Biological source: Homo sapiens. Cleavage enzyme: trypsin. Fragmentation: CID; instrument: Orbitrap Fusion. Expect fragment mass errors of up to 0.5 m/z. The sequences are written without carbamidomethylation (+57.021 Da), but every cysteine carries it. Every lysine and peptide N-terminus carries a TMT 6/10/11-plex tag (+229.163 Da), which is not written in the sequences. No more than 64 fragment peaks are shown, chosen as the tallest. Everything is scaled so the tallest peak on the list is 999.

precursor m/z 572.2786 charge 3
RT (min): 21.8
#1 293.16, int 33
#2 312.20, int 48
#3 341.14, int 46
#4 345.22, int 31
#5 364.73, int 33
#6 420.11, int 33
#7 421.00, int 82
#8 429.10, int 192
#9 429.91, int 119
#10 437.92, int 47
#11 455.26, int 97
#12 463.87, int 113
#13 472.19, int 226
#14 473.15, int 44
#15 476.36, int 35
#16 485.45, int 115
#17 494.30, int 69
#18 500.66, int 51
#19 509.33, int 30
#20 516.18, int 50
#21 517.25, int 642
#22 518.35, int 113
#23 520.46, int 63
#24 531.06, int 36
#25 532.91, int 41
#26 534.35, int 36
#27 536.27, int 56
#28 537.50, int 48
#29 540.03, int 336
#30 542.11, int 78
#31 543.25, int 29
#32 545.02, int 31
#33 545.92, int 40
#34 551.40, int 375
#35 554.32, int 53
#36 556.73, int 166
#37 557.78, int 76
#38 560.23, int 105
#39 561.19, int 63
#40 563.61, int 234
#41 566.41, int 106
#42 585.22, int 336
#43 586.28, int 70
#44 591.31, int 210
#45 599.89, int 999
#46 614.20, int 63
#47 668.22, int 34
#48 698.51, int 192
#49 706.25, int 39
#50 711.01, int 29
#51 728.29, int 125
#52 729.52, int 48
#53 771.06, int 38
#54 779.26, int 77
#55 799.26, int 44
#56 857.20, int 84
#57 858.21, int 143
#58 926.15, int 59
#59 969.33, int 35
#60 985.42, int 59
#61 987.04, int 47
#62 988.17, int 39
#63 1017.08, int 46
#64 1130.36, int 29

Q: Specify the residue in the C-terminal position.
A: R, arginine.

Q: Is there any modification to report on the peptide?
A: None to report.

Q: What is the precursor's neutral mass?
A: Multiplying (m/z − 1.00728) by 3 gives a neutral mass of 1713.814 Da.

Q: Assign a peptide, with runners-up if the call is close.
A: ATDPNECIICHR - 99%

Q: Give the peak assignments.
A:
| m/z | ion |
|---|---|
| 312.20 | y(2) |
| 429.10 | b(6)^2 |
| 472.19 | y(3) |
| 473.15 | y(3) isotope |
| 494.30 | y(7)^2 |
| 509.33 | b(7)^2 |
| 517.25 | b(3) |
| 518.35 | b(3) isotope |
| 551.40 | y(8)^2 |
| 556.73 | b(8)-18^2 |
| 585.22 | y(4) |
| 599.89 | y(9)^2 |
| 614.20 | b(4) |
| 698.51 | y(5) or y(11)-18^2 |
| 728.29 | b(5) |
| 858.21 | y(6) |
| 969.33 | y(7)-18 |

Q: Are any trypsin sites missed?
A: Missed cleavages: none.

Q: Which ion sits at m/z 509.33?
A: m/z 509.33 represents b(7)^2, namely the first 7 residues (ATDPNEC), charge 2+.